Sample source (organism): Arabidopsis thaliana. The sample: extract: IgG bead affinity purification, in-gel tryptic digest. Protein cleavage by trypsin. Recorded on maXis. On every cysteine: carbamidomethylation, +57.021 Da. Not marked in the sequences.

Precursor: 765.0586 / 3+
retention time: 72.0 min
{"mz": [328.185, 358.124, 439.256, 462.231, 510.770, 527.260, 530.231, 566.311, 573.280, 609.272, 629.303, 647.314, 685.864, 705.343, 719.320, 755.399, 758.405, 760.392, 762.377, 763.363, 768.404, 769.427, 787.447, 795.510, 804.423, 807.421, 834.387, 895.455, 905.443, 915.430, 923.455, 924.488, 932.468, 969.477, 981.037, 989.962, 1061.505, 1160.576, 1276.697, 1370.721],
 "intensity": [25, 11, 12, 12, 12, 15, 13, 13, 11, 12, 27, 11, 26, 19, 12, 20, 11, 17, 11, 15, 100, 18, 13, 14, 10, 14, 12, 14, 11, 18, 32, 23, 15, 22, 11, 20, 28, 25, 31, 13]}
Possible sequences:
#1 TM[Oxidation]LGEVLYPLVEQVEAESAAK	90%
Modified residues: oxidation on M2
Precursor error: -0.8 ppm
Matched intensity: 35%
Bonds covered: 7 of 20
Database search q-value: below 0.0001
Precursor neutral mass: 2292.154 Da
Residues whose order the peaks leave open: T1-V6, P9-L10, Q13-V14, E15-K21
Peak annotations:
705.343 y7
932.468 y9
1061.505 y10
1160.576 y11
1370.721 y13
685.864 y13^2
647.314 b6
760.392 b7
923.455 b8
530.231 b5-H2O
629.303 b6-H2O
905.443 b8-H2O
895.455 a8
439.256 int(PLVE)